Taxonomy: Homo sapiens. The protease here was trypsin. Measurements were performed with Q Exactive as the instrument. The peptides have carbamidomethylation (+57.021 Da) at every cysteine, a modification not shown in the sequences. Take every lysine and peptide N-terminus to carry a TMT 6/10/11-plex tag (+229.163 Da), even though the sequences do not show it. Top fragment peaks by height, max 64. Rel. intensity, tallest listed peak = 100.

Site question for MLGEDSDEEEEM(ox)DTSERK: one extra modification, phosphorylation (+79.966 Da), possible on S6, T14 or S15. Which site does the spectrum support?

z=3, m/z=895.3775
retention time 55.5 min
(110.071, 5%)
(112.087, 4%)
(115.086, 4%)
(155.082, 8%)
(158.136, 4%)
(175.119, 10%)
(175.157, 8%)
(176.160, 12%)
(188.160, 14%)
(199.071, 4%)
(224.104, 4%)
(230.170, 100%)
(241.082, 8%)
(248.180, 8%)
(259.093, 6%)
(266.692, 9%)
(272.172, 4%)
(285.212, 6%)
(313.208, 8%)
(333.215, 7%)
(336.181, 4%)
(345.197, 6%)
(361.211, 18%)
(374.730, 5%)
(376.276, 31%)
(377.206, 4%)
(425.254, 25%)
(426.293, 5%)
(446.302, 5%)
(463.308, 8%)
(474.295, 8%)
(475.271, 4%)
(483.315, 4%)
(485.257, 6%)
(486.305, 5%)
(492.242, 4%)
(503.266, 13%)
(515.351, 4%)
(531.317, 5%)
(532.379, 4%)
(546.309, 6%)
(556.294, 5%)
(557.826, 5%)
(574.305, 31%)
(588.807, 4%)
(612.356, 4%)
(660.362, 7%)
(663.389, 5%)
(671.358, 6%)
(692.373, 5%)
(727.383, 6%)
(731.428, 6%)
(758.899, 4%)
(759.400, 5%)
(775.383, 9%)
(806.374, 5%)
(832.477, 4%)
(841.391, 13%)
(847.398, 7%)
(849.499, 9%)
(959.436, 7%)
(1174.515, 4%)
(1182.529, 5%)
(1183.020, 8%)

ion(s): y5^2 at 425.254 and y5 at 849.499 | fits: S6 | does not fit: T14. Evidence: y4^2 at 374.730, y5^2 at 425.254 and y5 at 849.499. Fits S6. Does not fit S15. The modification is on S6: MLGEDS(ph)DEEEEM(ox)DTSERK.

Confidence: 90%
Peak annotations: {"112.087": "imm. R-NH3", "230.170": "intact tag", "266.692": "y2^2", "333.215": "a1", "361.211": "b1", "374.730": "y4^2", "376.276": "y1", "425.254": "y5^2", "446.302": "a2", "474.295": "b2", "515.351": "y2-NH3", "531.317": "b3", "532.379": "y2", "660.362": "b4", "731.428": "y4-NH3", "775.383": "b5", "832.477": "y5-NH3", "849.499": "y5", "959.436": "b7-H3PO4"}